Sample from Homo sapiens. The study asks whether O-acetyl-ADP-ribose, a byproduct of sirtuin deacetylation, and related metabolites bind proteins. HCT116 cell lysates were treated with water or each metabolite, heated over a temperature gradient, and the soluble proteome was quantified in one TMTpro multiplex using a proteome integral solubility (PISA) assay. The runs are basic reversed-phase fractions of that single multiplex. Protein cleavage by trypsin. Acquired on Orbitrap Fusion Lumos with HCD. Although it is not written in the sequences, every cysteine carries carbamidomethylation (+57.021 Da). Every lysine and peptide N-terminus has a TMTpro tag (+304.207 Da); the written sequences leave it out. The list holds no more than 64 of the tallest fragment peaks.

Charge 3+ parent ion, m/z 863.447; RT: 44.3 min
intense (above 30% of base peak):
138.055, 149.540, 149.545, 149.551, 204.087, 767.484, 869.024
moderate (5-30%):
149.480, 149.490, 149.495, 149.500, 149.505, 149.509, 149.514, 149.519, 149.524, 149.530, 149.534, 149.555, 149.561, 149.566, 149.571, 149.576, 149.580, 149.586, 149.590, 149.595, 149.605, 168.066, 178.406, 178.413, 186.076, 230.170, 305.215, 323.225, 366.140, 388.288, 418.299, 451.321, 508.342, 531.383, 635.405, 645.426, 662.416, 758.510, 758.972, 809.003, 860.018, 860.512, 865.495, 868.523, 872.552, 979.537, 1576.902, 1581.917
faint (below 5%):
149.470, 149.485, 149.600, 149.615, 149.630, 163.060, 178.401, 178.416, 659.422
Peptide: LLNINPN(+1054.37)K (highly likely)
Formula: C97[13C]14H188N16[15N]4O48
Explained intensity: 41%
Peak annotations: y1 = 451.321 | y3 = 662.416 | b1 = 418.299 | b2 = 531.383 | b3 = 645.426 | b4 = 758.510 | b5 = 872.552 | HexNAc fragment = 138.055 | HexNAc-2H2O = 168.066 | HexNAc-H2O = 186.076 | HexNAc = 204.087 | HexHexNAc = 366.140 | Y0²⁺ = 767.484 | Y1²⁺ = 869.024 | tag ion = 305.215